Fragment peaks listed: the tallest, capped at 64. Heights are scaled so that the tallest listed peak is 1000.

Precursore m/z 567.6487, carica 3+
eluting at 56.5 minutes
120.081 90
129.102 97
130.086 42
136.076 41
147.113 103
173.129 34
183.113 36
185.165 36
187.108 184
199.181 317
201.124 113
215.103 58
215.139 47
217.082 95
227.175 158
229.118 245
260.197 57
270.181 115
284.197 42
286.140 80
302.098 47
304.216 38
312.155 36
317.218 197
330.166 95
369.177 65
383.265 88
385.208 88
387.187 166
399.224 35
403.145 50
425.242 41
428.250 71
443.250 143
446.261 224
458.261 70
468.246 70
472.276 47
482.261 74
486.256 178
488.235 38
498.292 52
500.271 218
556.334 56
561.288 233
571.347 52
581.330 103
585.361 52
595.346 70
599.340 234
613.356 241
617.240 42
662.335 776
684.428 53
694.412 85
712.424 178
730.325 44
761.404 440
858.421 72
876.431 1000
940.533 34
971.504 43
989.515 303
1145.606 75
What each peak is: 876.43 (y8), 662.34 (y6), 761.40 (y7), 199.18 (a2), 989.52 (y9), 229.12 (int DL), 613.36 (b6), 561.29 (y5), 446.26 (y4), 317.22 (y3), 187.11 (int DV-CO), 486.26 (y9-H2O 2+), 712.42 (b7), 387.19 (int TDLG), 227.18 (b2), 443.25 (b4), 270.18 (int LGV), 201.12 (int VT), 147.11 (y1), 129.10 (y1-H2O), 330.17 (int ITD), 217.08 (int TD), 385.21 (int DLGV), 383.27 (int LGVI), 694.41 (b7-H2O), 286.14 (int DLG), 1145.61 (y11), 858.42 (y8-H2O), 428.25 (y4-H2O), 595.35 (b6-H2O), 215.10 (int DV), 260.20 (y2), 556.33 (b5), 684.43 (a7), 585.36 (a6), 403.15 (int TDEG), 302.10 (int DEG), 215.14 (int IT), 971.50 (y9-H2O), 130.09 (y1-NH3), 425.24 (b4-H2O), 312.16 (int ITD-H2O), 183.11 (int VT-H2O), 940.53 (b9), 173.13 (int VT-CO)
Proposed peptide: IITDLGVIDVTDEGLK - very high, 99%
PTMs: none
Precursor mass error: -0.1 ppm
Bond coverage: 13 of 15
From protein: CoA transferase subunit B (H16_A1332, Q0KBZ9)
Taxon: Cupriavidus necator
Observed mass: 1699.924 Da

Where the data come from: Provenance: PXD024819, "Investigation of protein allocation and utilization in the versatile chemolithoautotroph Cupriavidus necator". The sample material stems from Cupriavidus necator H16. Sample details: strain: H16 (DSM 428); genome: GCA_000009285.2; material: whole cells; setting: chemostat steady state; medium: minimal medium, ammonium limitation (fructose carbon source); dilution rate: 0.20 per hour. Digested with trypsin. MS/MS on Q Exactive HF, fragmentation by HCD.